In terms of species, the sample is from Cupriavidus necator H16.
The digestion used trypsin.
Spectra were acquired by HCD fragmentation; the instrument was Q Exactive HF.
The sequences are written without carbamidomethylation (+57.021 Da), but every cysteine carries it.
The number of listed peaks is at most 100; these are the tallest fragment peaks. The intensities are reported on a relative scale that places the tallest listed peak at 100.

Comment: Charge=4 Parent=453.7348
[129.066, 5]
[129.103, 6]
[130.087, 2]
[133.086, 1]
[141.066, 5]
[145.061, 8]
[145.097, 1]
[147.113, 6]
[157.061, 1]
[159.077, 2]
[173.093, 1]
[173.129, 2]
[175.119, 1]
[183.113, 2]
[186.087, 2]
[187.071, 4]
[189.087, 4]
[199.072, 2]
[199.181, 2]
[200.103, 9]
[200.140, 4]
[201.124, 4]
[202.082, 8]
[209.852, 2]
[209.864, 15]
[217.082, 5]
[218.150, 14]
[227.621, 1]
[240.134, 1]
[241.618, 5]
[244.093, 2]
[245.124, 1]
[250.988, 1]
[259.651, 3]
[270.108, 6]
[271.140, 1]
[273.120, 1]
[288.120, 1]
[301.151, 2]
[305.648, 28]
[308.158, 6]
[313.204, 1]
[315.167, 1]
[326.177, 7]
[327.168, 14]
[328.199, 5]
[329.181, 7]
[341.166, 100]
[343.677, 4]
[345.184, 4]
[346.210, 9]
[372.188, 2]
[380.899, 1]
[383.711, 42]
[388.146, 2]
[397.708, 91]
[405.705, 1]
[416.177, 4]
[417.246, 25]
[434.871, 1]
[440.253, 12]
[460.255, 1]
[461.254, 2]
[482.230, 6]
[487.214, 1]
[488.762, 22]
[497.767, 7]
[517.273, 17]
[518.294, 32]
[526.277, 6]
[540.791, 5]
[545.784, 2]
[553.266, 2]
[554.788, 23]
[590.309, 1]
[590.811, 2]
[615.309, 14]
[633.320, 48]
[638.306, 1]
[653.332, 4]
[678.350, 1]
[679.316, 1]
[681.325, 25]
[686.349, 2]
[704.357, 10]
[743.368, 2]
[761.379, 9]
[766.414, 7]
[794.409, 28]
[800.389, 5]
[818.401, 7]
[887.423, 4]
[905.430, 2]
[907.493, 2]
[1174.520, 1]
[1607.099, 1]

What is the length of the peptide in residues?
Residues: 19.

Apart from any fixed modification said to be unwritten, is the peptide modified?
No, none.

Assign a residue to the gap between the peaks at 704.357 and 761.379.
With a residue mass of 57.021, glycine (G) matches the gap of 57.022.

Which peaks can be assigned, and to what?
y1 +K 147.11; y2 +A 218.15; y3 +Q 346.21; y4 +A 417.25; y5 +T 518.29; y5++ 259.65; y6 +D 633.32; y7 +A 704.36; y8 +G 761.38; y9 +G 818.40; y10 +S 905.43; b4 482.23; b4++ 241.62; b5 +A 553.27; b6++ +G 305.65; b7 +A 681.33; b7++ 341.17; b8 +L 794.41; b8++ 397.71; b9 +I 907.49; b10++ +S 497.77; b11++ +G 526.28; b12++ +G 554.79; b13++ +A 590.31; y1-H2O 129.10; y1-NH3 130.09; y2-H2O 200.14; y2-NH3 201.12; y3-H2O 328.20; y3-NH3 329.18; y6-H2O 615.31; y6-H2O++ 308.16; y7-H2O 686.35; y7-H2O++ 343.68; y8-H2O 743.37; y8-H2O++ 372.19; y9-H2O 800.39; y10-H2O 887.42; b10-H2O++ 488.76; b11-H2O++ 517.27; b12-H2O++ 545.78; a7 653.33; a8 766.41; int(AG) 129.07; int(SG) 145.06; int(TA-CO) 145.10; int(AD-CO) 159.08; int(TA) 173.09; int(GGA) 186.09; int(AD) 187.07; int(DT-CO) 189.09; int(DT-H2O) 199.07; int(AQ) 200.10; int(SGG) 202.08; int(DT) 217.08; int(GAD) 244.09; int(ADT-H2O) 270.11; int(AQA) 271.14; int(SGGA) 273.12; int(ADT) 288.12; int(TAQ) 301.15; int(ISGG) 315.17; int(DTAQ) 416.18

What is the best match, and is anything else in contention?
RMGHAGALISGGADTAQAK
Assignment confidence: secure
Alternative assignments: -

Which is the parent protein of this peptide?
Succinate--CoA ligase [ADP-forming] subunit alpha (sucD, Q0KE74), residues 249 to 267.

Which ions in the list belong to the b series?
b4, b5, b6, b7, b8, b9, b10, b11, b12 and b13.

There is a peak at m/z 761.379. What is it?
Identity of m/z 761.379: y8 - the last 8 residues (GADTAQAK), charge 1+.

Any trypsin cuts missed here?
After R1; 1 in total.